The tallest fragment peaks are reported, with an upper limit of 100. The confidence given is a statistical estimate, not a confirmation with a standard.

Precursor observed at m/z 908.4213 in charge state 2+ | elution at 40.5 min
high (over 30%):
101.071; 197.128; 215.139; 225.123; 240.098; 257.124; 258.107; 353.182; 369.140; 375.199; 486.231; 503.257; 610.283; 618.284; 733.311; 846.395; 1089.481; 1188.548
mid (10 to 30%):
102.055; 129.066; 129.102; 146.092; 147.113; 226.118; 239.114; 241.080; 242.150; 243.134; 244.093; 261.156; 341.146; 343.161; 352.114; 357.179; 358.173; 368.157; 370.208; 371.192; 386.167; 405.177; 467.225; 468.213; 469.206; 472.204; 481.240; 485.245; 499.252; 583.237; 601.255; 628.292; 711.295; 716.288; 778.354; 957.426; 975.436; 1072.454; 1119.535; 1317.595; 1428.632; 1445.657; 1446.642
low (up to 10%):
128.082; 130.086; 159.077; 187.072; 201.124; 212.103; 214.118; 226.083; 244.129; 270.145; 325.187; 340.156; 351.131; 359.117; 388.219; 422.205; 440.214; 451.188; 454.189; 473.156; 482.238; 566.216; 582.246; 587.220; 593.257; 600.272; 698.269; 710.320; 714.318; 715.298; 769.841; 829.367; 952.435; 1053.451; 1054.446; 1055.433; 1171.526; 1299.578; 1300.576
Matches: {"EIQQEVNEIDDQNNK": 0.99}
Backbone bonds with an ion: 13 of 14
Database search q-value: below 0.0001
Annotation:
101.071: Q immonium
102.055: a1
129.102: y1-18
130.086: y1-17
147.113: y1
214.118: int. VN
215.139: a2
225.123: b2-18
226.083: int. NE-18
240.098: int. QE-18
242.150: int. IQ
243.134: b2
244.093: int. NE
244.129: y2-17
257.124: int. QQ
258.107: int. QE
261.156: y2
343.161: int. EVN
353.182: b3-18
357.179: int. QEV
358.173: y3-17
359.117: int. DDQ
368.157: int. QQE-18
370.208: int. IQQ
371.192: b3
375.199: y3
386.167: int. QQE
472.204: int. EVNE
481.240: b4-18
485.245: y4-18
486.231: y4-17
499.252: b4
503.257: y4
600.272: y5-18
601.255: y5-17
610.283: b5-18
618.284: y5
628.292: b5
714.318: y12-18^2
715.298: y6-18
716.288: y6-17
733.311: y6
778.354: y13-18^2
829.367: y7-17
846.395: y7
952.435: b8-18
957.426: y8-18
975.436: y8
1072.454: y9-17
1089.481: y9
1171.526: y10-17
1188.548: y10
1299.578: y11-18
1300.576: y11-17
1317.595: y11
1428.632: y12-17
1445.657: y12

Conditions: Organism: Drosophila melanogaster. Protease used: trypsin. Run on Q Exactive, fragmented with HCD.